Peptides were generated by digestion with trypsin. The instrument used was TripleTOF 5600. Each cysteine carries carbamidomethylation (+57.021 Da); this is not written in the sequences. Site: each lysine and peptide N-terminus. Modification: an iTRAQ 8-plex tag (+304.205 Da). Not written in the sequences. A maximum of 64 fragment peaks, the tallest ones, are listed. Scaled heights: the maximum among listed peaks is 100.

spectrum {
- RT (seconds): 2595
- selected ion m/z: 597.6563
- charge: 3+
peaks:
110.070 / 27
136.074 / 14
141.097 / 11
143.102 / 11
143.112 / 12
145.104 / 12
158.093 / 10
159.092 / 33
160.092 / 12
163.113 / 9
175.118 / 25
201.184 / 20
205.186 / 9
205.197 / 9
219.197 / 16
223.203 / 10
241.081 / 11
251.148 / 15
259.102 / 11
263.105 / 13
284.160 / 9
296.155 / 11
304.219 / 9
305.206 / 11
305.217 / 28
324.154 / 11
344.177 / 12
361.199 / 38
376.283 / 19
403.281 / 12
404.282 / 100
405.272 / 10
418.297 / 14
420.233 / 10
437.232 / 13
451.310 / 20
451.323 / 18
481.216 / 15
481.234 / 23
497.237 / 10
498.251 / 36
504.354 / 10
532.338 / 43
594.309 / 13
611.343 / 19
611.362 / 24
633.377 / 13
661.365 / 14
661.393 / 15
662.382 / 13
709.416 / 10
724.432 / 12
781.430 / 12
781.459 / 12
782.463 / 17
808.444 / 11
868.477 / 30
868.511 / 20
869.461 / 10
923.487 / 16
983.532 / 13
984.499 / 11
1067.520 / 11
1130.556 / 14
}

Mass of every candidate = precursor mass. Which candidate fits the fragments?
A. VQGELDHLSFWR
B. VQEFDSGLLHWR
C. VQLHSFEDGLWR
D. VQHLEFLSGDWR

B - VQEFDSGLLHWR. Tally of matched b and y ions: 4 for A, 14 for B, 4 for C and 4 for D.

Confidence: 99%
Peak labels: Imm-H (110.070), y1-NH3 (158.093), Imm-W (159.092), y1 (175.118), int. LH (251.148), y2-NH3 (344.177), y2 (361.199), a1 (376.283), b1 (404.282), int. LHW (437.232), y3-NH3 (481.234), y3 (498.251), a2 (504.354), b2 (532.338), y4-NH3 (594.309), y4 (611.343), a3 (633.377), b3 (661.393), y5 (724.432), y6 (781.459), b4 (808.444), y7 (868.477), b5 (923.487), b7 (1067.520), y9 (1130.556)